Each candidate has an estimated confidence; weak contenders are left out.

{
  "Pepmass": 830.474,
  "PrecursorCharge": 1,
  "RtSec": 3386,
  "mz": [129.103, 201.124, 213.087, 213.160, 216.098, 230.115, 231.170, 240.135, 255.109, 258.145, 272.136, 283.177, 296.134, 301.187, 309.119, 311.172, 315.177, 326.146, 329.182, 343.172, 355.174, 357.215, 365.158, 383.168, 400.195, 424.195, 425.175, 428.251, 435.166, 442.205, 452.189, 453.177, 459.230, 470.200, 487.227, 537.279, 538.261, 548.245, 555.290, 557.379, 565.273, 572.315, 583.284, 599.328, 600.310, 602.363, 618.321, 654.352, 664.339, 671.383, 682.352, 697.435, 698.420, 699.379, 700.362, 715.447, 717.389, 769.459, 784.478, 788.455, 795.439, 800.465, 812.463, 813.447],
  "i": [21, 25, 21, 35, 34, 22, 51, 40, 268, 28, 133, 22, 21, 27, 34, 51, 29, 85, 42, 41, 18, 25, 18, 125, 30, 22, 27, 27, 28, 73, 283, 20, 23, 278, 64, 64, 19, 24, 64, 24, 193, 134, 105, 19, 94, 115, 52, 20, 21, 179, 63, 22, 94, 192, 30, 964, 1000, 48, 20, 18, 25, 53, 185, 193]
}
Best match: DRAGSIVL [0.99]
Chemical formula: C35H63N11O12 | Theoretical neutral mass: 829.4658 Da | Intensity explained: 53% | Cleavages seen: 7 of 7 | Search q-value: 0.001 | Protein: Actin-related protein 2/3 complex subunit 5 (ARPC5, O15511) | Position in protein: 73-80 | Observed mass: 829.467 Da
What each peak is:
201.124 internal SI
213.160 y2-H2O
216.098 internal AGS
231.170 y2
240.135 internal GSI-H2O
258.145 internal GSI
272.136 b2
315.177 a3
329.182 internal AGSI
343.172 b3
357.215 internal GSIV
383.168 b4-NH3
400.195 b4
459.230 a5
470.200 b5-NH3
487.227 b5
572.315 a6
583.284 b6-NH3
600.310 b6
671.383 a7
682.352 b7-NH3
697.435 y7-H2O
698.420 y7-NH3
699.379 b7
715.447 y7
812.463 precursor-H2O
813.447 precursor-NH3

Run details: The sample is from Homo sapiens. Recorded for this sample: clinical group: acute myeloid leukemia; extract: HLA-bound peptides (immunoprecipitation). No digest: the peptides were measured without adding a protease. The experiment used HCD for fragmentation.